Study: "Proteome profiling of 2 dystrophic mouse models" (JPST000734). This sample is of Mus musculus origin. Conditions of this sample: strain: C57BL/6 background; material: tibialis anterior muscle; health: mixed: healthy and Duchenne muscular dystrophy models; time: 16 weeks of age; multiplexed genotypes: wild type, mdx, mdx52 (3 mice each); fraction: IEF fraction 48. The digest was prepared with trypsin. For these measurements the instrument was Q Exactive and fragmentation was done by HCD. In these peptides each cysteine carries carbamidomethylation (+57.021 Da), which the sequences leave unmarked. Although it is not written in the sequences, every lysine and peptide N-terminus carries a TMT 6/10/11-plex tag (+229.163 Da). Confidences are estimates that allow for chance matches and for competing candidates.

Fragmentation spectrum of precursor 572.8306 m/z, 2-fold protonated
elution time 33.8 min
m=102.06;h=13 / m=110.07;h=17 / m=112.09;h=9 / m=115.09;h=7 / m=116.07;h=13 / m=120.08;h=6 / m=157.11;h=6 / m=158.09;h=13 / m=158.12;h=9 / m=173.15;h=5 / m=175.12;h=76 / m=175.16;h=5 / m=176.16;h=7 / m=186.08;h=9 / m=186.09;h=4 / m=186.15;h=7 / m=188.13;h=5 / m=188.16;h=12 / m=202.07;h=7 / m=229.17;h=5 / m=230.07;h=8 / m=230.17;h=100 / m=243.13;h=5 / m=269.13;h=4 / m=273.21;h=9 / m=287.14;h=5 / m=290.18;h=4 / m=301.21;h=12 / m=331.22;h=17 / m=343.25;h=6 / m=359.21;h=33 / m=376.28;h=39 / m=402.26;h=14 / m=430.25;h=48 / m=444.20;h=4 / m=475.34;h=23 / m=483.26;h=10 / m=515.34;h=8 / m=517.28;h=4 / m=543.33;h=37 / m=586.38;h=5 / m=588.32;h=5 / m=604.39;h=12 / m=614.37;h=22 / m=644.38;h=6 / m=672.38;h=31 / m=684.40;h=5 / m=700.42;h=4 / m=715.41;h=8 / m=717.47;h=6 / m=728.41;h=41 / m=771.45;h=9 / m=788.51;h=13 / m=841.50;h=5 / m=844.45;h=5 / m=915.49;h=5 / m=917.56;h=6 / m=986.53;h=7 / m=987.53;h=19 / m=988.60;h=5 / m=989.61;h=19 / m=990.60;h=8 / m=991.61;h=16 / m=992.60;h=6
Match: AELANIER, probability 0.99
Intensity explained: 49%; Bond coverage: 7 of 7; Organism: Mus musculus; Order not fixed by the main ion series: none
Identified fragments: 102.06 imm(E) | 112.09 imm(R-NH3) | 157.11 y1-H2O | 158.09 y1-NH3 | 175.12 y1 | 230.17 whole tag | 273.21 a1 | 287.14 y2-NH3 | 301.21 b1 | 402.26 a2 | 430.25 b2 | 515.34 a3 | 543.33 b3 | 586.38 a4 | 614.37 b4 | 700.42 a5 | 715.41 y6 | 728.41 b5 | 841.50 b6 | 844.45 y7